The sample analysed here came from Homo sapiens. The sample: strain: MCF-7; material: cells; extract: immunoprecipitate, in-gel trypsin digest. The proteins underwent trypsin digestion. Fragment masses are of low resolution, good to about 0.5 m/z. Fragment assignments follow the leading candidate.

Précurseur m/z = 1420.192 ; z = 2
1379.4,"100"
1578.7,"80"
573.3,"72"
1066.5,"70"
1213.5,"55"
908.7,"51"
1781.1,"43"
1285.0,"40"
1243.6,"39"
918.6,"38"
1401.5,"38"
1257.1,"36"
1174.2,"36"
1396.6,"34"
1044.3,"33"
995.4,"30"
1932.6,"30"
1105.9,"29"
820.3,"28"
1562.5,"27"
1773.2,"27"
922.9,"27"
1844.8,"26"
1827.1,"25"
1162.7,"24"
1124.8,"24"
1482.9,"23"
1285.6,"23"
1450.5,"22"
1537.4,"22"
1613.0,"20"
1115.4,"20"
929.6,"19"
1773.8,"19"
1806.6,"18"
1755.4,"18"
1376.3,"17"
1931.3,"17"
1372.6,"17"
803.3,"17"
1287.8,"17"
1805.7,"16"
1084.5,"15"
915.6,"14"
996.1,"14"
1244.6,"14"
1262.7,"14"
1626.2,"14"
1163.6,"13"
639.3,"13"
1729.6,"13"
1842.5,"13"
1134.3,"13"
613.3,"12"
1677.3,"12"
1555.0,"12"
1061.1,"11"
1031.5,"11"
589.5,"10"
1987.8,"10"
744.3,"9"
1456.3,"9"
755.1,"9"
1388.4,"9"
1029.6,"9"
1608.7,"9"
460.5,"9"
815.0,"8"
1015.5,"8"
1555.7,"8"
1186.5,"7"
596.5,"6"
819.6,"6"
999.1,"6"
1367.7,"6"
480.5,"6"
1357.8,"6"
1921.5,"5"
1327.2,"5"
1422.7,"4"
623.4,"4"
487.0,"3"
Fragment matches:
- 460.5: y4
- 573.3: y5
- 908.7: y8
- 995.4: y9
- 1066.5: y10
- 1213.5: y11
- 1285.0: y12
- 1578.7: y14
- 803.3: b7
- 918.6: b8
- 1555.7: b13
- 1773.8: b15
- 1844.8: b16
- 639.3: b6-NH3
- 1015.5: b9-H2O
- 1243.6: b11-H2O
- 1608.7: b14-H2O
- 1134.3: a10
- 1244.6: b11-H2O iso1
Candidate peptides:
- VDLTQVM(+15.99)DDEVFM(+15.99)AFASYATIILSK (99%)
Chemical formula: C127H199N27O42S2
Share of listed intensity explained: 35%
Bond coverage: 10 of 24
Species: Homo sapiens
Residues whose order the peaks leave open: V1-M7, D9-V11, F12-M13, Y18-T20, I22-K25